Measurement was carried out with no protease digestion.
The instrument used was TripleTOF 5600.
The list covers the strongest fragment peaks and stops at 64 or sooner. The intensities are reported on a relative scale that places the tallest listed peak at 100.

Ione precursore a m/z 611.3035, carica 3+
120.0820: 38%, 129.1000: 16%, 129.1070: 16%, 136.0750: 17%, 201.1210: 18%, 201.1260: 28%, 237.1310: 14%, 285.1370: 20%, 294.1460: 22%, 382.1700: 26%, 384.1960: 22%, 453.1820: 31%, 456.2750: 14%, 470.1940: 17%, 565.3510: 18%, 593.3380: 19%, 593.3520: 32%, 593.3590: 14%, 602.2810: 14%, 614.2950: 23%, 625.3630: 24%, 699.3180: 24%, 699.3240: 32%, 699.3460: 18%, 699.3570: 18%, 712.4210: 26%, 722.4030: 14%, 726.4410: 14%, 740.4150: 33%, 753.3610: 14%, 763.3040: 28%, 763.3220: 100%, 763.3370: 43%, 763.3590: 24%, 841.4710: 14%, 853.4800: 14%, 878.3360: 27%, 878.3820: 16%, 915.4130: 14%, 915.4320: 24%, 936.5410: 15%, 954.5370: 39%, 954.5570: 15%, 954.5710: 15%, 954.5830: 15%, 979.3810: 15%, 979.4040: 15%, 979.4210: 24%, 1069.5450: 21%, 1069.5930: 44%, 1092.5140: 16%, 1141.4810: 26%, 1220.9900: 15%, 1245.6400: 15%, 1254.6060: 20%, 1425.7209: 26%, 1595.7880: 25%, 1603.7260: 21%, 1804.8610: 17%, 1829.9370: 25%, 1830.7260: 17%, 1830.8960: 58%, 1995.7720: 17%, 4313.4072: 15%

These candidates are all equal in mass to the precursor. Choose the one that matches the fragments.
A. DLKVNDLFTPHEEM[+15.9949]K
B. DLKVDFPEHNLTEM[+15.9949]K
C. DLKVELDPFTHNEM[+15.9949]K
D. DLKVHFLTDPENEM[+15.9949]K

Best fit: D
Looking at matched b and y ions, we get 3 for A, 3 for B, 3 for C and 13 for D.

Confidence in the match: almost certain
Labelled peaks: 120.0820 (immonium F), 129.1000 (y1-H2O), 201.1210 (a2), 294.1460 (y2), 382.1700 (y6^2), 384.1960 (int(VHF)), 456.2750 (b4), 593.3380 (b5), 602.2810 (y5-CH4SO), 699.3240 (y6-CH4SO), 722.4030 (b6-H2O), 740.4150 (b6), 763.3220 (y6), 853.4800 (b7), 878.3360 (y7), 936.5410 (b8-H2O), 954.5370 (b8), 979.4040 (y8), 1069.5450 (b9), 1092.5140 (y9), 1603.7260 (y13)